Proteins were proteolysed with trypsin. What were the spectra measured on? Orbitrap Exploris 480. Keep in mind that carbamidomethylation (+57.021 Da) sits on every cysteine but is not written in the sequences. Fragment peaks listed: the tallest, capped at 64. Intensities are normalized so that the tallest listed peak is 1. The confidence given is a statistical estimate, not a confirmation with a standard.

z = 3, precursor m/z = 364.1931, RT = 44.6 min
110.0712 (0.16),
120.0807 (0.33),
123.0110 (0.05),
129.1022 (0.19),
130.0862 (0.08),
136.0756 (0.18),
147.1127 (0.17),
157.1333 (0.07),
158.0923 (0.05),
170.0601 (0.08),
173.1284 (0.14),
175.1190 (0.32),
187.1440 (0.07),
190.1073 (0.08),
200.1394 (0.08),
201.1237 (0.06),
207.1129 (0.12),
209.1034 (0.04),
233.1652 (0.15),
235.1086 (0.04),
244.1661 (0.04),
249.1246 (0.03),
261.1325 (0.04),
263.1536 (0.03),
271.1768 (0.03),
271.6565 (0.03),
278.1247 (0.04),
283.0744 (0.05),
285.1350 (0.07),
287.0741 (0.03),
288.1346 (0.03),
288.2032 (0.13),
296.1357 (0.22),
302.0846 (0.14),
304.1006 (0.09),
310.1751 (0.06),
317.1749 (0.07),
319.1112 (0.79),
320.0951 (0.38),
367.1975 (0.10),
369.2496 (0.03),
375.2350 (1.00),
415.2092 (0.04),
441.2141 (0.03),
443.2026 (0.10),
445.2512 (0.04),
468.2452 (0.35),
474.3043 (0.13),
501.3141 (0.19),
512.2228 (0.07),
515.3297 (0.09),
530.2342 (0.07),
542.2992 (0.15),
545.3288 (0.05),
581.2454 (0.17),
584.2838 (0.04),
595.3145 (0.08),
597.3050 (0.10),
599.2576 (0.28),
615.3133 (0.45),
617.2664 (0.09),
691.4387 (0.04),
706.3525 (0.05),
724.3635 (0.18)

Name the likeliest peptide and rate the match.
SAHFSSVSIR (confidence 99%)

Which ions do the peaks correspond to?
375.2350 [y3] | 120.0807 [F immonium] | 175.1190 [y1] | 599.2576 [b6-H2O] | 296.1357 [b3] | 110.0712 [H immonium] | 474.3043 [y4] | 288.2032 [y2] | 443.2026 [b4] | 617.2664 [b6] | 512.2228 [b5-H2O] | 530.2342 [b5] | 158.0923 [y1-NH3] | 278.1247 [b3-H2O] | 415.2092 [a4] | 271.1768 [y2-NH3]

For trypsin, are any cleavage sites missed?
Count: 0.